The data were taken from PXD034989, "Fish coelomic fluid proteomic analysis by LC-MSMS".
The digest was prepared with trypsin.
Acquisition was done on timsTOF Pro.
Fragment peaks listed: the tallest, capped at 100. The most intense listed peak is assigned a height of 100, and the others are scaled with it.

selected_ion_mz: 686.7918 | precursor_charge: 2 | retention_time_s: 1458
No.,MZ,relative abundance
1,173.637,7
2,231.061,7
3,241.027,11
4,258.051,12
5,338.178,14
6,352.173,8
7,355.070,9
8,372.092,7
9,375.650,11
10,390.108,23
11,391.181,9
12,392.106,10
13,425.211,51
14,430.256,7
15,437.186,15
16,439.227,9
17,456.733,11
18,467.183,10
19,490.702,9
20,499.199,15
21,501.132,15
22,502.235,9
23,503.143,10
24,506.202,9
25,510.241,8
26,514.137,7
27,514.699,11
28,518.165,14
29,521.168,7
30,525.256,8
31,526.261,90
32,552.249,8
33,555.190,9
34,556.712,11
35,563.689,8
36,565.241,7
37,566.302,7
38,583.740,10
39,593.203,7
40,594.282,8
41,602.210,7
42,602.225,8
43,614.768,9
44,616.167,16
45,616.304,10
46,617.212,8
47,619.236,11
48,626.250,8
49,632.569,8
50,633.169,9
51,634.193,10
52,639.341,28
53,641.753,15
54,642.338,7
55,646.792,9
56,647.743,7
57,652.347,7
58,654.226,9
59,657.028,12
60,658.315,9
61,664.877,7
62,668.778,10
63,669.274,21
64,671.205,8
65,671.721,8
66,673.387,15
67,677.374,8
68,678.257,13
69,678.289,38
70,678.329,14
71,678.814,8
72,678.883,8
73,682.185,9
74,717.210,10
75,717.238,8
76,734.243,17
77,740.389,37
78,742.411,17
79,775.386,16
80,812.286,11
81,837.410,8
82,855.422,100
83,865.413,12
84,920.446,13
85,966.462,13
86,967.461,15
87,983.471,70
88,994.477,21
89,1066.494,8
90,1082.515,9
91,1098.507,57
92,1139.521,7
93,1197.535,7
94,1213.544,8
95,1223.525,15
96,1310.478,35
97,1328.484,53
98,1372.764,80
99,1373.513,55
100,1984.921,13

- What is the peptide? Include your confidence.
  C(cam)NDQDTLTSYR
Probability: 0.99
Not ruled out: nothing close

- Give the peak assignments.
  855.42 y7, 526.26 y4, 983.47 y8, 1098.51 y9, 425.21 y3, 678.29 parent-17^2+, 740.39 y6, 639.34 y5, 390.11 b3, 734.24 b6, 616.17 b5-17, 967.46 y8-17 isotope, 501.13 b4-17, 518.17 b4, 338.18 y2, 966.46 y8-17, 258.05 b2-17, 717.21 b6-17, 837.41 y7-18, 372.09 b3-18

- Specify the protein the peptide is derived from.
  Fibronectin (A0A8C7TI06, Oncorhynchus mykiss), residues 227 to 237; number of other genes with the same peptide: 11.

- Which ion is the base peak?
  The annotation at m/z 855.422 is y7, which stands for the last 7 residues (DTLTSYR), charge 1+.